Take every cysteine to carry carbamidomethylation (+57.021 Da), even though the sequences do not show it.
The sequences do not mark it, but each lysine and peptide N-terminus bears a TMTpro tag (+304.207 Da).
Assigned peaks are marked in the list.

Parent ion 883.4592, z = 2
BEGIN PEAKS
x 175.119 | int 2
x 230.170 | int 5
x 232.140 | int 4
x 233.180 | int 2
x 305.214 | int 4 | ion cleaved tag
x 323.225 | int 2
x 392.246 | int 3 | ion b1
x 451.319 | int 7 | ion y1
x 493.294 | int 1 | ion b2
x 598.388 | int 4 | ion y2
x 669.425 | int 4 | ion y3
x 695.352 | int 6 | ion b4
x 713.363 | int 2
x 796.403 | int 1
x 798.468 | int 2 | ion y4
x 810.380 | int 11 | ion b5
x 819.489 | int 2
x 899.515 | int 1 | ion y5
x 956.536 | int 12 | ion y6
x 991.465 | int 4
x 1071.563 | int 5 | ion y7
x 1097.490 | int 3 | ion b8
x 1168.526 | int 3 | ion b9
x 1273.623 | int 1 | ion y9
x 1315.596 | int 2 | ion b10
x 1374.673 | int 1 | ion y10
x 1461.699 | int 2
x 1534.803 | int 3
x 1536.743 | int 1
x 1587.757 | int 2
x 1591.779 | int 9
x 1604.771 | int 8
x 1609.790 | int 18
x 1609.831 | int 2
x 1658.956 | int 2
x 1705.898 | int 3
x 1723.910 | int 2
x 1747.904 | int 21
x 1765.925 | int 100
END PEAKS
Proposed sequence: STSDN[Deamidated]GTEAFK - 0.99
Molecular formula: C63[13C]14H122N14[15N]4O28; Monoisotopic mass: 1764.9027 Da; Mass error: +0.6 ppm; Explained intensity: 26%; Bonds covered: 9 of 10; Taxon: Python bivittatus; Residues the ladder does not order: S3-D4

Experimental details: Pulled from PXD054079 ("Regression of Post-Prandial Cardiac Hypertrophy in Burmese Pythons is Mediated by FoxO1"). Material from Python bivittatus was analysed. Recorded for this sample: material: heart ventricle tissue; mixed: pooled feeding timepoints (TMT multiplex). Proteins were subjected to digestion with trypsin. Mass spectrometer used: Q Exactive HF-X. Note that fragments of known charge are reported as if singly charged.